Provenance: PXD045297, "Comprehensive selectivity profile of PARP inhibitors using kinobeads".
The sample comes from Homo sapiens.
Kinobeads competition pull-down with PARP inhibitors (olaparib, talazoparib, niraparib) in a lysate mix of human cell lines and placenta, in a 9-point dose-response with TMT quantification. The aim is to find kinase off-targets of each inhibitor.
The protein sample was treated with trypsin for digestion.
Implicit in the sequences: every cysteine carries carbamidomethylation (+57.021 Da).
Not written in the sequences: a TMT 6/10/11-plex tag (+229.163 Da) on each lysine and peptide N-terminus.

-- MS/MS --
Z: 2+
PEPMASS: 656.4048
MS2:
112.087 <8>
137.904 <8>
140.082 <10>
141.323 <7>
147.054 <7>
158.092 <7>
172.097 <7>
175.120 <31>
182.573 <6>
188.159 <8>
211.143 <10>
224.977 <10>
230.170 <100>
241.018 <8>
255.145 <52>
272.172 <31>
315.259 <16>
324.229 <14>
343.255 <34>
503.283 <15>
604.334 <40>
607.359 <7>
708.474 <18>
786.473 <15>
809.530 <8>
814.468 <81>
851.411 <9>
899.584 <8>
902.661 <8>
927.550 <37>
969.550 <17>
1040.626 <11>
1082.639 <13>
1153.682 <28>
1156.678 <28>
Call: LCTPLLLPR [99%]
Molecular formula: C57[13C]4H107N14[15N]O14S; Mass error: +0.3 ppm; Explained intensity: 76%; Backbone bonds with an ion: 7 of 8; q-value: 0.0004
Annotated peaks:
112.087,imm(R-NH3)
158.092,y1-NH3
175.120,y1
211.143,PL internal
230.170,whole tag
255.145,y2-NH3
272.172,y2
315.259,a1
324.229,PLL internal
343.255,b1
503.283,b2
604.334,b3
708.474,y6
786.473,a5
809.530,y7
814.468,b5
927.550,b6
969.550,y8
1040.626,b7